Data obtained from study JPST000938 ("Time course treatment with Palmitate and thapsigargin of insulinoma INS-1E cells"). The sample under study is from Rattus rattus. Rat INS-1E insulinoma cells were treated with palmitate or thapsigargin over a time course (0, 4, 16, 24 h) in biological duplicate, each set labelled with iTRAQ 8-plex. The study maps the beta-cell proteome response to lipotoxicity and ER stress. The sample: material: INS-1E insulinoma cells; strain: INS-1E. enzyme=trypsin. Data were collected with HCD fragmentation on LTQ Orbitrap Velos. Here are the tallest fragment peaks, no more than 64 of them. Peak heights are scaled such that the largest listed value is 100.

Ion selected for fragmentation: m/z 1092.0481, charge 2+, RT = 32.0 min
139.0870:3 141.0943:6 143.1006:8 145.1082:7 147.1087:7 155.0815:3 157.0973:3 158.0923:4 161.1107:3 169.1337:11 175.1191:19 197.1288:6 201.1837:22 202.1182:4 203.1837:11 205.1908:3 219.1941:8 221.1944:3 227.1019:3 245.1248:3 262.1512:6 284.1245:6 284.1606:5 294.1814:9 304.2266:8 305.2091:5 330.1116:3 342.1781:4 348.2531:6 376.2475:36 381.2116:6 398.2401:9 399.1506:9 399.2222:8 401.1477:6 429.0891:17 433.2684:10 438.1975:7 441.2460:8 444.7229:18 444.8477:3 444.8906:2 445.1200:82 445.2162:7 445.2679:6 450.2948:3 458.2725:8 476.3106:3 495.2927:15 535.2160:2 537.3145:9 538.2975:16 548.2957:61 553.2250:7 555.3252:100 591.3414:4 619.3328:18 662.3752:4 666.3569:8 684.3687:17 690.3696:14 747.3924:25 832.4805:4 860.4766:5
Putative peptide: (+304.21)-AGDAAGISPGPGEDEPPVSR (99%)
PTMs: an iTRAQ 8-plex tag on the N-terminus; Precursor error: +0.3 ppm; Matched intensity: 62%; Protein: Low-density lipoprotein receptor-related protein 11 (Lrp11, F1M753); Protein positions: 176-195; Residues whose order the peaks leave open: S8-D14, P17-V18
Ion assignments:
- PG internal, 155.0815
- y1-NH3, 158.0923
- PV-CO internal, 169.1337
- y1, 175.1191
- PV internal, 197.1288
- EP internal, 227.1019
- y2-NH3, 245.1248
- y2, 262.1512
- PGE internal, 284.1245
- PVS internal, 284.1606
- PPV internal, 294.1814
- cleaved tag, 305.2091
- a1, 348.2531
- b1, 376.2475
- PPVS internal, 381.2116
- PGED internal, 399.1506
- b2, 433.2684
- PGPGE internal, 438.1975
- y4-NH3, 441.2460
- y4, 458.2725
- y5-H2O, 537.3145
- y5-NH3, 538.2975
- b3, 548.2957
- PGPGED internal, 553.2250
- y5, 555.3252
- a4, 591.3414
- b4, 619.3328
- a5, 662.3752
- y6-H2O, 666.3569
- y6, 684.3687
- b5, 690.3696
- b6, 747.3924
- a7, 832.4805
- b7, 860.4766